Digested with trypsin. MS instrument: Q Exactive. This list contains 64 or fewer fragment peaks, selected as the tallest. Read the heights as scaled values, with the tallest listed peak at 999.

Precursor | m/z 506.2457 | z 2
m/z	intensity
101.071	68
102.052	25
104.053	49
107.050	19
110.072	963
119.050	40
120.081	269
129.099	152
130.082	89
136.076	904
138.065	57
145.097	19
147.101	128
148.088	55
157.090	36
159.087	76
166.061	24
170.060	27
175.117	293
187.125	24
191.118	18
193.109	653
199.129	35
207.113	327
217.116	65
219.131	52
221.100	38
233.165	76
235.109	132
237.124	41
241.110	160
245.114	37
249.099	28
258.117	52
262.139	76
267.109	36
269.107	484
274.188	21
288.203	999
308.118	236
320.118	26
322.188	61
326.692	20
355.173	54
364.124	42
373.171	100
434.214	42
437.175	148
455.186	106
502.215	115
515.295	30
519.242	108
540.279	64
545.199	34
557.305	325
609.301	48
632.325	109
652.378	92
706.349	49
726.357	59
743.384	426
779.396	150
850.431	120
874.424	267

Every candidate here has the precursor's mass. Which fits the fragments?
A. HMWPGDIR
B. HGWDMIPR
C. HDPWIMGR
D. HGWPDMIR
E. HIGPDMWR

HMWPGDIR, listed as A.

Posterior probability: 99%
Annotated peaks: immonium M = 104.053, immonium H = 110.072, y1 = 175.117, a2 = 241.110, b2 = 269.107, y2 = 288.203, b3-H2O = 437.175, b3 = 455.186, y5-NH3 = 540.279, y5 = 557.305, y6-NH3 = 726.357, y6 = 743.384, y7 = 874.424